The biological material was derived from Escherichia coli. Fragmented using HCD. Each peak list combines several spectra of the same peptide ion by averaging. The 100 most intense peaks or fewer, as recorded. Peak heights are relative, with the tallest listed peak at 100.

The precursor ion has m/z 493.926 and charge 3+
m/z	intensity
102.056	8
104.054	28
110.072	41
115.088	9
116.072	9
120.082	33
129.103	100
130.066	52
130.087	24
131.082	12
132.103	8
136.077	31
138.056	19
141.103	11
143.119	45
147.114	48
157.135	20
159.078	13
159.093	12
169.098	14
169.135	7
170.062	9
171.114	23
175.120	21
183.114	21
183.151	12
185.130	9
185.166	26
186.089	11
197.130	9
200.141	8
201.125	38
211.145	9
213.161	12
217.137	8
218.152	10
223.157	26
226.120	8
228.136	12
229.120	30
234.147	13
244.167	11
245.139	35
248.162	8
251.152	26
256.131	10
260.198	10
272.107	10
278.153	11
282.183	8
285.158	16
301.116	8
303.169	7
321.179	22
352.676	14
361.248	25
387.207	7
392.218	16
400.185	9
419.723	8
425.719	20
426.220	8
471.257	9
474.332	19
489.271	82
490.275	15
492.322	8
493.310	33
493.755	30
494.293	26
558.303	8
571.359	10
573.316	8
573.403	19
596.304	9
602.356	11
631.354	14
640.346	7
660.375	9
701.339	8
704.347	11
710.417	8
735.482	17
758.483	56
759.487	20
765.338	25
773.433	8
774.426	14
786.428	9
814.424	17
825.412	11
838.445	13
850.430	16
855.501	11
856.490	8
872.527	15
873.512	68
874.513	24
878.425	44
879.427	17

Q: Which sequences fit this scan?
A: AM(ox)FRADGLLPASSK
Confidence in the match: very strong

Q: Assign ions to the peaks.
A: immonium M 104.054 | immonium F 120.082 | y1-H2O 129.103 | y1-NH3 130.087 | y1 147.114 | y2 234.147 | y5²⁺ 245.139 | PAS internal 256.131 | LPA internal 282.183 | y3-H2O 303.169 | y3 321.179 | y4 392.218 | y5-H2O 471.257 | y5 489.271 | y5 iso1 490.275 | y6 602.356 | y12²⁺ 631.354 | b7-CH4SO 701.339 | b7 765.338 | b8-CH4SO 814.424 | a8 850.430 | b8 878.425 | b8 iso1 879.427

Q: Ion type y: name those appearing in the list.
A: y1, y2, y3, y4, y5, y6 and y12.

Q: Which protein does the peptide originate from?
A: Glutamate-pyruvate aminotransferase AlaC (alaC, P77434), residues 392 to 405.